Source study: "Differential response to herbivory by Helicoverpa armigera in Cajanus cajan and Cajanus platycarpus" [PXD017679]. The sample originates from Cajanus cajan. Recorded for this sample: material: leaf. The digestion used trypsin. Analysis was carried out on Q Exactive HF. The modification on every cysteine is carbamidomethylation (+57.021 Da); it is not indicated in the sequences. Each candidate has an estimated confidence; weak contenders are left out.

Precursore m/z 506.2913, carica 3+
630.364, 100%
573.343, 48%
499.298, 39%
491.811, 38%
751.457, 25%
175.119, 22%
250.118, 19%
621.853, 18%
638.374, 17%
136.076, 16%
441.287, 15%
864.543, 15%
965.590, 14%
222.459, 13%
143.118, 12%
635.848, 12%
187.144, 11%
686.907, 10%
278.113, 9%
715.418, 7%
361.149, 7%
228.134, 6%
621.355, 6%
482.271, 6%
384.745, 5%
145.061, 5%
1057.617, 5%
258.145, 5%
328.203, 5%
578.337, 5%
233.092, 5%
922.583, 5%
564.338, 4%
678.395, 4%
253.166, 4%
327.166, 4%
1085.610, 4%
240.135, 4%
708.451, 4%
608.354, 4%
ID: SGINYTIIRPGGLR
Confidence: 0.99
Elemental formula: C67H113N21O19 | Theoretical neutral mass: 1515.8522 Da | Bond coverage: 10 of 13 | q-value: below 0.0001 | Protein: NAD(P)-binding domain-containing protein (KK1_028635, A0A151S4C2) | Protein positions: 211-224 | Species: Cajanus cajan
Peak assignments:
630.364, 100% y11^2
573.343, 48% y10^2
499.298, 39% y5
491.811, 38% y9^2
751.457, 25% y7-NH3
175.119, 22% y1
250.118, 19% internal NY-CO
621.853, 18% y11-NH3^2
638.374, 17% y6-NH3
136.076, 16% imm Y
441.287, 15% y8^2
864.543, 15% y8-NH3
965.590, 14% y9-NH3
222.459, 13% unassigned
143.118, 12% unassigned
635.848, 12% unassigned
187.144, 11% unassigned
686.907, 10% y12^2
278.113, 9% internal NY
715.418, 7% y13^2
361.149, 7% unassigned
228.134, 6% internal IN
621.355, 6% y11-H2O^2
482.271, 6% y5-NH3
384.745, 5% y7^2
145.061, 5% b2
1057.617, 5% unassigned
258.145, 5% b3
328.203, 5% y6^2
578.337, 5% unassigned
233.092, 5% unassigned
922.583, 5% unassigned
564.338, 4% y10-H2O^2
678.395, 4% y12-NH3^2
253.166, 4% unassigned
327.166, 4% unassigned
1085.610, 4% unassigned
240.135, 4% b3-H2O
708.451, 4% unassigned
608.354, 4% unassigned